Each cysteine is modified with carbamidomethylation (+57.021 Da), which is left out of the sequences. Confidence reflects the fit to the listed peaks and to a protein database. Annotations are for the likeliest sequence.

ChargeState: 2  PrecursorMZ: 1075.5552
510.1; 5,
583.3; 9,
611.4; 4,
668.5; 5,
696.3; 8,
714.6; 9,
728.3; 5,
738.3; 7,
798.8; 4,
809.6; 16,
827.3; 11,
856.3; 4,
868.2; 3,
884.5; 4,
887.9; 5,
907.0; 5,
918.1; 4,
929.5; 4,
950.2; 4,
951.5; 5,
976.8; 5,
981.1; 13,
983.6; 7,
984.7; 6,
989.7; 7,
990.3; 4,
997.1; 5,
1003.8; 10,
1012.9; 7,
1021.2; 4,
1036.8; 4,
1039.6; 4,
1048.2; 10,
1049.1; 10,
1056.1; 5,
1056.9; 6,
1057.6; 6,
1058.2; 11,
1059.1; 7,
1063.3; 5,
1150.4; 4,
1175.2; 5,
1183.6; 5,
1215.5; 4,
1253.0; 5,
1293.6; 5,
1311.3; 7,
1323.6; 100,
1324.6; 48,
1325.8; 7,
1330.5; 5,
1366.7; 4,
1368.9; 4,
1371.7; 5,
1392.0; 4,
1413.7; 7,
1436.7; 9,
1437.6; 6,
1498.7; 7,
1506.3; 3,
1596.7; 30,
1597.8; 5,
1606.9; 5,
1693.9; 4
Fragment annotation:
583.3 → b6-H2O
696.3 → b7-H2O
714.6 → b7
809.6 → b8-H2O
827.3 → b8
918.1 → y16++
1323.6 → y11
1324.6 → y11 13C
1436.7 → y12
1437.6 → y12 13C
1606.9 → y14
Peptide: SVEEVGLIPGLEDDFYVLR (fairly high)
Elemental formula: C98H152N22O32 | Precursor error: +0.7 ppm | Bonds covered: 4 of 18 | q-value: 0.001 | Protein match: S1 motif domain-containing protein (KP509_32G044800, A0A8T2QUX6) | Protein's organism: Ceratopteris richardii | Precursor neutral mass: 2149.096 Da

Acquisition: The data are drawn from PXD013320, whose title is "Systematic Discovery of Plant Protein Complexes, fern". Origin (species): Ceratopteris richardii. Sample details: run type: fraction series; material: frond extract; extract: native extract, size exclusion chromatography. Protein digestion was performed with trypsin. The experiment used Orbitrap Fusion as its mass spectrometer. Expect fragment mass errors of up to 0.5 m/z.